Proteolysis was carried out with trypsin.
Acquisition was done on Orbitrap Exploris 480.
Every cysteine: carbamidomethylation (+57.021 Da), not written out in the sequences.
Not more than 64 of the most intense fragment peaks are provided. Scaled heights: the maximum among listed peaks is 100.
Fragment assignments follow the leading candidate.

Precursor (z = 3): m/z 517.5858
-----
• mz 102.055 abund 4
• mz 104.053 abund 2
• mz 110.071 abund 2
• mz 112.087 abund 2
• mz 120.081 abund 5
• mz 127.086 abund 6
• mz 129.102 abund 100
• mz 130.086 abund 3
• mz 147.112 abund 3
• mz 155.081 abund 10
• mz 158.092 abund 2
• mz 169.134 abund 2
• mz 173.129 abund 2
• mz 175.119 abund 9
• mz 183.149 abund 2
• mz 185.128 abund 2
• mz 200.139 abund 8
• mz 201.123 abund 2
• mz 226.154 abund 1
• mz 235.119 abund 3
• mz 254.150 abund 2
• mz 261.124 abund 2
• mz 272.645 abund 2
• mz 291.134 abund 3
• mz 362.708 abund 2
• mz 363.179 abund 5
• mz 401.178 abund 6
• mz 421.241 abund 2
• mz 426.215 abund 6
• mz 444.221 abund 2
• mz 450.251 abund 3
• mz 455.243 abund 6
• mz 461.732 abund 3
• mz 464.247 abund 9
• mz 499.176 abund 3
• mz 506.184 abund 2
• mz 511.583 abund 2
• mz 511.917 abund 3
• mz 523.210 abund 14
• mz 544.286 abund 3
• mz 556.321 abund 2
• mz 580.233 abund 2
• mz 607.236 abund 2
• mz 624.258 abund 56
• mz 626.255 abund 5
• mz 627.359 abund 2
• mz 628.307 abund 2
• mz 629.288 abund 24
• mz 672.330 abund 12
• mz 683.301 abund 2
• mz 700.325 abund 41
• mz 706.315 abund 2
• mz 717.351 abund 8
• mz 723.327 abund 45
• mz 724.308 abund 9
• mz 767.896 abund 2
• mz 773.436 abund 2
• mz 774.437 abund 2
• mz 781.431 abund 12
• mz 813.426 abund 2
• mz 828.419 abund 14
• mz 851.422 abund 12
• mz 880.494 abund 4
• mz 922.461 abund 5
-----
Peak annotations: immonium E (102.055), immonium M (104.053), immonium R-NH3 (112.087), y1-NH3+ (158.092), int VT-CO (173.129), y1+ (175.119), int IA (185.128), int AK (200.139), int VT (201.123), y3+ (363.179), b3+ (401.178), y7++ (426.215), b8-H2O++ (455.243), y8++ (461.732), b8++ (464.247), b4-NH3+ (499.176), y4-NH3+ (506.184), precursor-H2O+++ (511.583), precursor-H2O+++ 13C (511.917), y4+ (523.210), y5-NH3+ (607.236), y5+ (624.258), b5+ (629.288), a6+ (672.330), b6-NH3+ (683.301), b6+ (700.325), y6+ (723.327), b7+ (828.419), y7+ (851.422), y8+ (922.461)
Peptide matches: {"REDDIAKVTCGMR": 0.99}
Mods: only the fixed ones
Monoisotopic mass: 1549.7341 Da
Intensity explained: 59%
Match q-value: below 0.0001
Stretches of unproven order: R1-D3, D4-I5, G11-M12